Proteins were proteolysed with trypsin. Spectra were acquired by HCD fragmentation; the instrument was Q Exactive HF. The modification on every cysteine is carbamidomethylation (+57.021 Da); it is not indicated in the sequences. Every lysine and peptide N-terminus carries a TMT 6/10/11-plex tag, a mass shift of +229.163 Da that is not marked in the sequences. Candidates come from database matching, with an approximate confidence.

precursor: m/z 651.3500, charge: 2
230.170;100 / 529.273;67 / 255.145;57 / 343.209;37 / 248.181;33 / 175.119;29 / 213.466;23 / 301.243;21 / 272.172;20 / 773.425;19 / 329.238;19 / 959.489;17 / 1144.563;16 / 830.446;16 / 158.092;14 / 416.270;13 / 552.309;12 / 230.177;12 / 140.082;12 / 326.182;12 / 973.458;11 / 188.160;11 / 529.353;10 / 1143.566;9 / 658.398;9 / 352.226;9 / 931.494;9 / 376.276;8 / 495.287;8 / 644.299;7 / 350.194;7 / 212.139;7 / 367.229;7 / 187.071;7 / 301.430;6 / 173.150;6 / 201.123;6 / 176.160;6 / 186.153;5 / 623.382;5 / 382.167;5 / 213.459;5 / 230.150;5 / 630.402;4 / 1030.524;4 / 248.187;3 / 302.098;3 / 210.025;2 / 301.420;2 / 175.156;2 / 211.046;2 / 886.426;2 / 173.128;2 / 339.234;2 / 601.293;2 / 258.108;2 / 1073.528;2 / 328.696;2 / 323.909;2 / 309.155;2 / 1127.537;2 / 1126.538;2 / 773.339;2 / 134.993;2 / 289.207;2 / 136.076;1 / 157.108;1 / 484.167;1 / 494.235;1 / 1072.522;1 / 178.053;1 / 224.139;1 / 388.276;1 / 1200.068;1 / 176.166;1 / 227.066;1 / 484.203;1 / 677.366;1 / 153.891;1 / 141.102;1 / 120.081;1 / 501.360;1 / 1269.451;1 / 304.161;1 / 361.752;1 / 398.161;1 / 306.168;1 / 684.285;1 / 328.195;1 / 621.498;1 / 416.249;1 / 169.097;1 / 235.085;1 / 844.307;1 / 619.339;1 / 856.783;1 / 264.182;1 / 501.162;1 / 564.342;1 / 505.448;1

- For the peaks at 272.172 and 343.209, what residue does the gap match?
  For a gap of 71.037, the match is alanine (A), with residue mass 71.037.

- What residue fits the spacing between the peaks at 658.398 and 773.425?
  Peak-to-peak difference 115.027; matches asparagine (N) with deamidation, residue mass 115.027.

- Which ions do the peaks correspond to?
  y1 (175.119) | y2 (272.172) | y3 (343.209) | y5 (529.273) | y6 (644.299) | y7 (773.339) | y8 (886.426) | y9 (973.458) | b1 (329.238) | b2 (416.270) | b3 (529.353) | b4 (658.398) | b5 (773.425) | b6 (830.446) | b7 (959.489) | b8 (1030.524) | y1-H2O (157.108) | y1-NH3 (158.092) | y2-NH3 (255.145) | y3-NH3 (326.182) | a1 (301.243) | a2 (388.276) | a3 (501.360) | a4 (630.402) | a7 (931.494) | internal-AP-CO (141.102) | internal-AP (169.097) | internal-SL-CO (173.128) | internal-GE (187.071) | internal-SL (201.123) | internal-GEA (258.108) | internal-EN[Deamidated]G (302.098) | whole tag (230.170)

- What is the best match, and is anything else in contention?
  VSLEN[Deamidated]GEAPR (prob. 99%)